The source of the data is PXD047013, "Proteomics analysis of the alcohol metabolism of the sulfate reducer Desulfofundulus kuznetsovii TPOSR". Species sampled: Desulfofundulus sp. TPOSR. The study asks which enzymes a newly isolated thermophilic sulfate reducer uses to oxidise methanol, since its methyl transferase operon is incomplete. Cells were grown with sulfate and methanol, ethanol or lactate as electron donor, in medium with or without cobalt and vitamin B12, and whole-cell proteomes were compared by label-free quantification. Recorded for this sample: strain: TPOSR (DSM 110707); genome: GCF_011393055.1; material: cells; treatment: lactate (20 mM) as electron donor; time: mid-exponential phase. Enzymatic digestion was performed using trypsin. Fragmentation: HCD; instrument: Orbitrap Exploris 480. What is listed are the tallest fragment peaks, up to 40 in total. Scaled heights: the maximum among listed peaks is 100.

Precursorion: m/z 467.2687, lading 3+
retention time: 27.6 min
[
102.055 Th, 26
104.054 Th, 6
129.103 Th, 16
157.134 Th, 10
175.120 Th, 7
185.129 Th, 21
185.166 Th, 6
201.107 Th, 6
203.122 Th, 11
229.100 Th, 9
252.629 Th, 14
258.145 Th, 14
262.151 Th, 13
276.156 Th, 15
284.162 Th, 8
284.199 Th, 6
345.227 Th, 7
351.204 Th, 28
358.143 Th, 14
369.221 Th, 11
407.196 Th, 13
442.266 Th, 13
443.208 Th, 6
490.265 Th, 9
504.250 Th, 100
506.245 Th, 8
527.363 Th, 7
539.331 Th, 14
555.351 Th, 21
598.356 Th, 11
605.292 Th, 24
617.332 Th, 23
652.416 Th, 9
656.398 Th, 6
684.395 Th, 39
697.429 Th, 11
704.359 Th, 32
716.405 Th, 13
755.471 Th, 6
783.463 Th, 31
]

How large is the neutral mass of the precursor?
With 1.00728 as the proton mass, (m/z − 1.00728) × 3 = 1398.784 Da.

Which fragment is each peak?
- 276.156: y2
- 407.196: y3
- 504.250: y4
- 252.629: y4++
- 617.332: y5
- 716.405: y6
- 442.266: b4
- 555.351: b5
- 684.395: b6
- 783.463: b7
- 129.103: y1-H2O
- 258.145: y2-H2O
- 656.398: a6
- 755.471: a7
- 157.134: internal IA-CO
- 185.129: internal IA
- 201.107: internal PM-CO
- 229.100: internal PM
- 358.143: internal PME
- 102.055: immonium E
- 104.054: immonium M

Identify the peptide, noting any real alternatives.
KIAELEVLPMEK
Confidence: very strong, 99%
Could also be: none

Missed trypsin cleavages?
After K1; 1 in total.

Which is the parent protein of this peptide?
Redox-sensing transcriptional repressor Rex (rex, A0A6N7IM56, Desulfofundulus thermobenzoicus), residues 125 to 136; number of other genes with the same peptide: 1.